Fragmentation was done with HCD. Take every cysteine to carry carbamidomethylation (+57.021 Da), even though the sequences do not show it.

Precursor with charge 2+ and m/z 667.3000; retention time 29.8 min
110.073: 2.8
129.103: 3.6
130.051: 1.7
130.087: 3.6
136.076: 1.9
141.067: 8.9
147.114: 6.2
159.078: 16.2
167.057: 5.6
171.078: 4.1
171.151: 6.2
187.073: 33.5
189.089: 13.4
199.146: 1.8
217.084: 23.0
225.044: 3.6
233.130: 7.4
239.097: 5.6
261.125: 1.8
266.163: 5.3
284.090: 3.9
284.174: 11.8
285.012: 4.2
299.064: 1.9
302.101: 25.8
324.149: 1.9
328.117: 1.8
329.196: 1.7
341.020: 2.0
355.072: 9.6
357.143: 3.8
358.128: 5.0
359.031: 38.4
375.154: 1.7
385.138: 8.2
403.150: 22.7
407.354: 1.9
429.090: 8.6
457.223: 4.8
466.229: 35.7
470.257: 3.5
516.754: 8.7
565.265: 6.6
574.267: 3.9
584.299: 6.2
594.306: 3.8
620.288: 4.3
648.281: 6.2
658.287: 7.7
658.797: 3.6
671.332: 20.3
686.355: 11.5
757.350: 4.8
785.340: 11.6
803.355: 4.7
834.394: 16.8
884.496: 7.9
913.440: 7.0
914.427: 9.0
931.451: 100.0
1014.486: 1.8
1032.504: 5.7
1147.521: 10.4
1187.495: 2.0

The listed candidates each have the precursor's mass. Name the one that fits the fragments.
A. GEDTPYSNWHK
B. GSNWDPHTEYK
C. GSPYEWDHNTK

Candidate A: GEDTPYSNWHK. Matching the b and y ions to the spectrum gives 16 for A, 2 for B and 2 for C.

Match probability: 0.99
Fragment matches:
y1	147.114
y2	284.174
y3	470.257
y4	584.299
y5	671.332
y6	834.394
y7	931.451
y7++	466.229
y8	1032.504
y8++	516.754
y9	1147.521
y9++	574.267
b2	187.073
b3	302.101
b4	403.150
b10	1187.495
y1-H2O	129.103
y1-NH3	130.087
y2-H2O	266.163
y7-H2O	913.440
y7-NH3	914.427
y7-H2O++	457.223
y8-H2O	1014.486
y9-H2O++	565.265
b3-H2O	284.090
b4-H2O	385.138
a2	159.078
a4	375.154
internal DT-CO	189.089
internal DT	217.084
internal PY-CO	233.130
internal PY	261.125
internal WH	324.149
internal PYSNW	648.281
internal PYSNWH	785.340
Imm-H	110.073
Imm-Y	136.076